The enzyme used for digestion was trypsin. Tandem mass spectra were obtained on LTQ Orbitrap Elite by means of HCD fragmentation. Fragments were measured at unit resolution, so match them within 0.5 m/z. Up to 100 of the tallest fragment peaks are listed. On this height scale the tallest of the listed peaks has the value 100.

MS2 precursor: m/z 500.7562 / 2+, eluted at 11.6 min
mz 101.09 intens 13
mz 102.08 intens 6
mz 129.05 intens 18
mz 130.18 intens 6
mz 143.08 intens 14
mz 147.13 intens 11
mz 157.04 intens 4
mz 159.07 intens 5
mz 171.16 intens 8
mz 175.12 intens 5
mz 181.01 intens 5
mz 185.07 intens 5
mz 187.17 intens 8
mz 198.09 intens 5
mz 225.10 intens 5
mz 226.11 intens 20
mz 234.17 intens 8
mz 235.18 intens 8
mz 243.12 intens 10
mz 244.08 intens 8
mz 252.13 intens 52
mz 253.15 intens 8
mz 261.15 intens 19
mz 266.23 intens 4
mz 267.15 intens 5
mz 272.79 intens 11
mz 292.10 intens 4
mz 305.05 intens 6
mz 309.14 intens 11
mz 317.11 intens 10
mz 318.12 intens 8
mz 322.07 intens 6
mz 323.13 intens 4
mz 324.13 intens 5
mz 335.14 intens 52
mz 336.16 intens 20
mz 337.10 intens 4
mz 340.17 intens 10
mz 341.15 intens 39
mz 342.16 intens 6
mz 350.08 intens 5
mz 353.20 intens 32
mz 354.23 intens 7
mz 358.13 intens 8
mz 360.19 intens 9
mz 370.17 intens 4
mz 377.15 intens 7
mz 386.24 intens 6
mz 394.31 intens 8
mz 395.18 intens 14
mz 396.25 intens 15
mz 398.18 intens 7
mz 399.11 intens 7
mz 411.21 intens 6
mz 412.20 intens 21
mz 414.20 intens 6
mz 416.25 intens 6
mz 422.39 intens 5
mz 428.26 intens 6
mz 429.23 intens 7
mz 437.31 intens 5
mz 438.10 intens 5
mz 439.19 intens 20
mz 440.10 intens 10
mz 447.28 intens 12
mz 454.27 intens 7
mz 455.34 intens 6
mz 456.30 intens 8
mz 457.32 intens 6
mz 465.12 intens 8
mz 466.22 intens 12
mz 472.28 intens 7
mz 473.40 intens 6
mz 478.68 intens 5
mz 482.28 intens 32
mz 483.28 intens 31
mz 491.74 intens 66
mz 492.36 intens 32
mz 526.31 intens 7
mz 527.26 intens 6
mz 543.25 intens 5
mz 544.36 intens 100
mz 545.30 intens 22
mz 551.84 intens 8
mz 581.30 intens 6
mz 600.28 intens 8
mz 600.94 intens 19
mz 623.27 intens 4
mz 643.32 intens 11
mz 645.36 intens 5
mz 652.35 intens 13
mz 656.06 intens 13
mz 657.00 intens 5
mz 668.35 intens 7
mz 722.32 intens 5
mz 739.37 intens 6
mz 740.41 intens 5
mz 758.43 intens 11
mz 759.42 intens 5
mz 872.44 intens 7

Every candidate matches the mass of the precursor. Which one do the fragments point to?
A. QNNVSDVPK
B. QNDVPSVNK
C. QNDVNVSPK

QNDVPSVNK, option B. Matched ions (b and y): 10 for A, 14 for B and 11 for C.

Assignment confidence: 99%
Peak assignments: 544.36: y5, 491.74: precursor-H2O++, 341.15: b3-NH3, 545.30: y5 M+1, 439.19: b4-H2O, 226.11: b2-NH3, 261.15: y2, 129.05: y1-H2O, 101.09: a1, 447.28: y4, 272.79: y5++, 147.13: y1, 758.43: y7, 643.32: y6, 340.17: b3-H2O, 243.12: b2, 360.19: y3, 358.13: b3, 872.44: y8, 759.42: y7 M+1, 225.10: b2-H2O, 722.32: b7-H2O, 623.27: b6-H2O